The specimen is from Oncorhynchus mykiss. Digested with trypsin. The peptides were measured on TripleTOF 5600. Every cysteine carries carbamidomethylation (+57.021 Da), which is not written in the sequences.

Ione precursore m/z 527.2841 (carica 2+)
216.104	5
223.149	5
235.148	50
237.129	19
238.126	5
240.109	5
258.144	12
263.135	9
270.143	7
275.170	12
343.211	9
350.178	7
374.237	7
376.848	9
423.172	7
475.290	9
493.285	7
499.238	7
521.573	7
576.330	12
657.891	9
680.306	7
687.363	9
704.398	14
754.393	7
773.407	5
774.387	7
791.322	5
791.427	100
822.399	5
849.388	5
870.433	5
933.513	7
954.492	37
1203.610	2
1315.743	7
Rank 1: VYSQTTVQK (confidence 99%)
PTMs: none
Molecular formula: C46H76N12O16
Calculated mass: 1052.5502 Da
Bonds covered: 7 of 8
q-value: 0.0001
Measured neutral mass: 1052.554 Da
Annotation: a_2 235.148, y_2-17 258.144, b_2 263.135, y_2 275.170, b_3 350.178, y_3 374.237, y_4 475.290, y_5 576.330, y_6-17 687.363, y_6 704.398, y_7-18 773.407, y_7-17 774.387, y_7 791.427, y_8 954.492